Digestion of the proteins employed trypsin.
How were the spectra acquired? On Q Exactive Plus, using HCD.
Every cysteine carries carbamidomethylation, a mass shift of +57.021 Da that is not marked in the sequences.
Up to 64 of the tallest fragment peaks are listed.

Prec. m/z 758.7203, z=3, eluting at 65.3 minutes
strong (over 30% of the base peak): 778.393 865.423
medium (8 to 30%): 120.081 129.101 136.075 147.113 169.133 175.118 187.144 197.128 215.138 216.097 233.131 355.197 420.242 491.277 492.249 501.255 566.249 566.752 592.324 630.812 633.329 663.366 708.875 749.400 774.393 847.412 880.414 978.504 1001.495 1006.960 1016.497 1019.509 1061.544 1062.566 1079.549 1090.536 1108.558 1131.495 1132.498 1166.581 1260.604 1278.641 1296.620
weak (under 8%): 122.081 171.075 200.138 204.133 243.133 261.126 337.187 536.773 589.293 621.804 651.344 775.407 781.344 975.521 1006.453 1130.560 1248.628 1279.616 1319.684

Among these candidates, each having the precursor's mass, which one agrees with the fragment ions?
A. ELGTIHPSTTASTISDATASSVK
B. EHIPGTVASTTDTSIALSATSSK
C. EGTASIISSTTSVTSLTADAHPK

The answer is A. For the b and y ions, the match counts are 15 for A, 1 for B and 1 for C.

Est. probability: 0.99
Labelled peaks:
mz,ion
129.101,y1-H2O
147.113,y1
215.138,a2
243.133,b2
420.242,y4
491.277,y5
589.293,b12-H2O 2+
592.324,y6
633.329,b6-H2O
651.344,b6
663.366,y7
778.393,y8
847.412,y9-H2O
865.423,y9
978.504,y10
1016.497,y21 2+
1019.509,b10-H2O
1061.544,y11-H2O
1079.549,y11
1090.536,b11-H2O
1108.558,b11
1166.581,y12
1278.641,b13-H2O
1296.620,b13